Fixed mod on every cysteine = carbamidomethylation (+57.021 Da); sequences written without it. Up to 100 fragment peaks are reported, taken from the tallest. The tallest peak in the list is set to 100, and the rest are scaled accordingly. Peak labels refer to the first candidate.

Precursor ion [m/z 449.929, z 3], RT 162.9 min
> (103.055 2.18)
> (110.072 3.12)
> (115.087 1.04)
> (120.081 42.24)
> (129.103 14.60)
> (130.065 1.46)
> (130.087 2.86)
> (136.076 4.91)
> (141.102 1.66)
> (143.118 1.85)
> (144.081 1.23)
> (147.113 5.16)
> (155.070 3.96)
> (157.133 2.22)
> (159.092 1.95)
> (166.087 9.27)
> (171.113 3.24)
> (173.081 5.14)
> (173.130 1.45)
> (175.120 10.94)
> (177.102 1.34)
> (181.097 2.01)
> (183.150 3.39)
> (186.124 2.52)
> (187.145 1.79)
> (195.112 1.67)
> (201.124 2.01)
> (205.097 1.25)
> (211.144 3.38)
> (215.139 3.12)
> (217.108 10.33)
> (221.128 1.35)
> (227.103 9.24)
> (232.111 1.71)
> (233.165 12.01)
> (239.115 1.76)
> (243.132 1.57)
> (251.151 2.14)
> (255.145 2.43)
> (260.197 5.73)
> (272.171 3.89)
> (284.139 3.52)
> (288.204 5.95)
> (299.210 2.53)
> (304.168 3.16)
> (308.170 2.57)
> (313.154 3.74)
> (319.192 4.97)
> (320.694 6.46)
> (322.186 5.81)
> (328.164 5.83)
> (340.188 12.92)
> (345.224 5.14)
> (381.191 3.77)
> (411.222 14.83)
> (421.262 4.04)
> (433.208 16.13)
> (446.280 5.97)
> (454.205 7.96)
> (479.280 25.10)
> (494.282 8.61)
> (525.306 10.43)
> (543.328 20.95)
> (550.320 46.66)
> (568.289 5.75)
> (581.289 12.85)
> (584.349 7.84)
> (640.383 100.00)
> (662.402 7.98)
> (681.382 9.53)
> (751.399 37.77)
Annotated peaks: no assignments
Leading candidate: not identified
Neutral mass: 1346.765 Da

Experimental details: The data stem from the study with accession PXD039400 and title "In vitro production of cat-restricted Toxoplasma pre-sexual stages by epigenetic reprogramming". The study covers Homo sapiens and Toxoplasma gondii RH. The sample: strain: RH AP2XII-1 mAID / AP2XI-2 mAID; material: infected human foreskin fibroblast cells; genotype: AP2XII-1 and AP2XI-2 conditional double knockdown (auxin-inducible degron); treatment: indole-3-acetic acid (AP2 depletion); time: 48 h; medium: DMEM with 10% fetal bovine serum. The proteins were cleaved with trypsin. The spectra were recorded on Q Exactive HF.